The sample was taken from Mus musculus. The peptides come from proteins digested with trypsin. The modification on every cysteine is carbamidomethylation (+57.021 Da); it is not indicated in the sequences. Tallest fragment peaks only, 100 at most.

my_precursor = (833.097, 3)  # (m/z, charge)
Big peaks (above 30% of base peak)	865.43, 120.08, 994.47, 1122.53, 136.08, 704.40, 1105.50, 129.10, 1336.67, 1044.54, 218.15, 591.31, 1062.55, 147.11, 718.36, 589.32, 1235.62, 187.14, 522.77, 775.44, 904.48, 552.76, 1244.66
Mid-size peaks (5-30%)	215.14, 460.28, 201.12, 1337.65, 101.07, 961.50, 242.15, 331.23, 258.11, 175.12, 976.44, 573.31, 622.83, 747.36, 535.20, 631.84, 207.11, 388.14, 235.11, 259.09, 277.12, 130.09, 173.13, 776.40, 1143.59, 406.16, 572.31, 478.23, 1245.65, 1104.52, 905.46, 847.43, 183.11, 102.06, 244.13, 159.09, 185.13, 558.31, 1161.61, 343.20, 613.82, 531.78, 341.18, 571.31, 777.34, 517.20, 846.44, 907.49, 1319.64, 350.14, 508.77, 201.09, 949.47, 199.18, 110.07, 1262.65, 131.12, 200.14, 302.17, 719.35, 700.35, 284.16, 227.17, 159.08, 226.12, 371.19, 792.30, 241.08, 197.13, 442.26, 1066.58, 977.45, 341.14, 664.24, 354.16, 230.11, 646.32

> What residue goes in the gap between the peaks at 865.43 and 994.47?
Taking the difference yields 129.04, in agreement with glutamate (E), residue mass 129.04.

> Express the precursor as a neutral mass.
A neutral mass of 2496.269 Da follows from (m/z − 1.00728) × 3.

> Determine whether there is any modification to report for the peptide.
No, none.

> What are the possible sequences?
YADKLIAEGTVTLQEFEEEIAK (99%)

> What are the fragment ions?
865.43 y7
120.08 immonium F
994.47 y8
1122.53 y9
136.08 immonium Y
704.40 b6
1105.50 y9-NH3
129.10 y1-H2O
1336.67 y11
1044.54 b10-H2O
218.15 y2
591.31 b5
1062.55 b10
147.11 y1
718.36 y6
589.32 y5
1235.62 y10
187.14 int TL-CO
522.77 b10-H2O++
775.44 b7
904.48 b8
552.76 y9-H2O++
1244.66 b12-H2O
215.14 int TL
460.28 y4
201.12 y2-NH3
101.07 immonium Q
961.50 b9
242.15 int LQ
331.23 y3
258.11 int QE
573.31 b5-H2O
622.83 b12-H2O++
535.20 int EFEE
631.84 b12++
207.11 a2
235.11 b2
277.12 int EF
130.09 y1-NH3
1143.59 b11-H2O
406.16 int EFE
572.31 b11-H2O++
478.23 b4
1245.65 b12-NH3
1104.52 y9-H2O
102.06 immonium E
244.13 int DK
185.13 int IA
1161.61 b11
343.20 int TLQ
531.78 b10++
571.31 y5-H2O
1319.64 y11-NH3
350.14 b3
201.09 int AE
199.18 int LI-CO
1262.65 b12
200.14 y2-H2O
302.17 int TVT
700.35 y6-H2O
284.16 int TVT-H2O
227.17 int LI
159.08 int GT
371.19 int LQE
197.13 int TL-H2O
442.26 y4-H2O
977.45 y8-NH3
230.11 int QE-CO

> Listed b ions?
b2, b3, b4, b5, b6, b7, b8, b9, b10, b11 and b12.

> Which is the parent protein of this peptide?
2-oxoglutarate dehydrogenase-like, mitochondrial (Ogdhl, E9Q7L0), residues 546 to 567.